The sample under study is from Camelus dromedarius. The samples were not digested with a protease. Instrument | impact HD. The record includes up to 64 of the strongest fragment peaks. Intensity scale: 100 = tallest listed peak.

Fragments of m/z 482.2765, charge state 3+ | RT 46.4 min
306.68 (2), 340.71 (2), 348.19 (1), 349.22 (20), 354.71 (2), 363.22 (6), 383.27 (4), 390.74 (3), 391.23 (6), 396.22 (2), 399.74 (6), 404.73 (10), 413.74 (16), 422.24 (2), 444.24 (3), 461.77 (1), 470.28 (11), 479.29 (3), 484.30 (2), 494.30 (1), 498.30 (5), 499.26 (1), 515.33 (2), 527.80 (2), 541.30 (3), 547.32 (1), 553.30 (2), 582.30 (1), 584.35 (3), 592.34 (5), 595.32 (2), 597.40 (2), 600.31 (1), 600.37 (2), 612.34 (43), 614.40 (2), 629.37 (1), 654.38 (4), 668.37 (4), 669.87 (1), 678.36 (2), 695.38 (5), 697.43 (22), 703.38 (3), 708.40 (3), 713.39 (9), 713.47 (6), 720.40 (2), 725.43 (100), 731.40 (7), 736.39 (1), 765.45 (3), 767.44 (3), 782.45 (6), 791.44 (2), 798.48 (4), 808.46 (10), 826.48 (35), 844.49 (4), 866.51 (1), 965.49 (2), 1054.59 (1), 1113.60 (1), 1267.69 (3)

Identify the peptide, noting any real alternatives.
SKDLPLAQGIKFQ (0.99)

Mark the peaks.
363.22 b7^2+ | 592.34 y5 | 654.38 b6 | 541.30 b5 | 444.24 b4 | 703.38 y6-NH3 | 422.24 y3 | 720.40 y6 | 791.44 y7 | 396.22 y7^2+

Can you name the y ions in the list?
y3, y5, y6 and y7.